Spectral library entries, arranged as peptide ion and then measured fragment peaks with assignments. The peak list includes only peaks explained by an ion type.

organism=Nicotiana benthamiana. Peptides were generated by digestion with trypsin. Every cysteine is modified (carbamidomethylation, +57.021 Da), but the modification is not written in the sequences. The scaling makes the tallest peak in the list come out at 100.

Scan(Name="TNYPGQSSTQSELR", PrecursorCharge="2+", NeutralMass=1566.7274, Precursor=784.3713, mz=np.array([216.097, 379.159, 417.246, 504.278, 515.222, 516.212, 586.774, 587.273, 668.321, 731.294, 733.389, 820.416, 907.455, 1035.506, 1075.513, 1092.527, 1171.564, 1189.578, 1352.640, 1567.733]), RelativeIntensity=np.array([1, 6, 1, 2, 1, 2, 1, 1, 1, 1, 1, 5, 16, 3, 1, 7, 6, 100, 56, 35]), ion=["b2", "b3", "y3", "y4", "b5-H2O", "b5-NH3", "y11-NH3^2", "y11-NH3^2 13C", "y12-NH3^2", "b7-NH3", "y6", "y7", "y8", "y9", "y10-NH3", "y10", "y11-H2O", "y11", "y12", "prec"])
Assignment confidence: very strong, 99%

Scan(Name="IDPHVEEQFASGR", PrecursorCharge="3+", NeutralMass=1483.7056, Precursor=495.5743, mz=np.array([302.143, 319.172, 373.184, 390.204, 463.228, 489.898, 520.249, 537.275, 592.269, 628.811, 720.333, 794.382, 820.371, 906.393, 923.434, 948.444, 1022.484, 1159.547, 1238.571, 1256.610]), RelativeIntensity=np.array([13, 20, 9, 50, 28, 18, 9, 80, 13, 39, 67, 14, 19, 15, 38, 39, 20, 47, 75, 100]), ion=["y3-NH3", "y3", "y4-NH3", "y4", "b4", "prec-NH3^3", "y5-NH3", "y5", "int. PHVEE", "y11^2", "int. PHVEEQ", "y7", "b7", "y8-NH3", "y8", "b8", "y9", "y10", "y11-H2O", "y11"])
Assignment confidence: very strong, 99%